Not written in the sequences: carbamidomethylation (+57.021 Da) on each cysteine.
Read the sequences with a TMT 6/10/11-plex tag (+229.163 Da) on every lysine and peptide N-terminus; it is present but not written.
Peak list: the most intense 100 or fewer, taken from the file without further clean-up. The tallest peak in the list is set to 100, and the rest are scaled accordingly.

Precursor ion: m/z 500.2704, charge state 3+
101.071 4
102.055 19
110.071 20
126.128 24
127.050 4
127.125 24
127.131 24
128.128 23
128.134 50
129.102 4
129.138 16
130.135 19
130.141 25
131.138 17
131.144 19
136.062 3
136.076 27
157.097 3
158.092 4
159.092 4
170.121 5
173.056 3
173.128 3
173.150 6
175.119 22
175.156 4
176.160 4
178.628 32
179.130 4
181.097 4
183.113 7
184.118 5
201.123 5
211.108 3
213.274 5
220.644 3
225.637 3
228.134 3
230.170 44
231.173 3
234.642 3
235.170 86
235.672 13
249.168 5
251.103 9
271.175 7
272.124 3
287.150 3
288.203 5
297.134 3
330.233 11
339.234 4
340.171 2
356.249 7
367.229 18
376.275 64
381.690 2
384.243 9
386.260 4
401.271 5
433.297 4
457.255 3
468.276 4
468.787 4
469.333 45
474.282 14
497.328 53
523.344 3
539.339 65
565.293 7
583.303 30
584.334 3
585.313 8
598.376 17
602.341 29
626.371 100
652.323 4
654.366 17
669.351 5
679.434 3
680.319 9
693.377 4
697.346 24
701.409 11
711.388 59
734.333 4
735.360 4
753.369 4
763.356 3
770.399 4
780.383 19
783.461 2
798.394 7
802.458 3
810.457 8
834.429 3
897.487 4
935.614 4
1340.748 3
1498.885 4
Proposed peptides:
1. HTDNTVQWLR, probability 99%
Chemical formula: C63[13C]4H104N19[15N]O19
Theoretical neutral mass: 1497.7891 Da
Mass error: +0.2 ppm
Backbone bonds with an ion: 9 of 9
Source protein: Ras GTPase-activating-like protein IQGAP2 (IQGAP2, Q13576)
Observed mass: 1497.789 Da
Ions assigned: immonium Q = 101.071, immonium H = 110.071, reporter = 126.128, reporter = 127.125, reporter = 127.131, reporter = 128.128, reporter = 128.134, reporter = 129.138, reporter = 130.135, reporter = 130.141, reporter = 131.138, reporter = 131.144, y1-NH3 = 158.092, immonium W = 159.092, y1 = 175.119, b2-H2O^2 = 225.637, tag ion = 230.170, tag ion iso1 = 231.173, b2^2 = 234.642, y2-NH3 = 271.175, y2 = 288.203, a1 = 339.234, b4-H2O^2 = 340.171, b1 = 367.229, y3-NH3 = 457.255, b2 = 468.276, y3 = 474.282, b3-H2O = 565.293, b3 = 583.303, y4-H2O = 584.334, y4-NH3 = 585.313, y4 = 602.341, a4 = 669.351, b4-NH3 = 680.319, b4 = 697.346, y5 = 701.409, a5 = 770.399, b5-H2O = 780.383, b5 = 798.394, y6 = 802.458

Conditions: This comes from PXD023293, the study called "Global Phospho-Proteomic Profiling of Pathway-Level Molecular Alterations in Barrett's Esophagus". The sample was prepared from Homo sapiens. Experimental condition: material: esophageal biopsy; multiplexed: Barrett's esophagus, paired adjacent normal and non-Barrett's control biopsies. Digestion was done with trypsin. Spectrometer: Q Exactive HF-X. Fragments with a clear isotope pattern were recalculated as singly charged ions.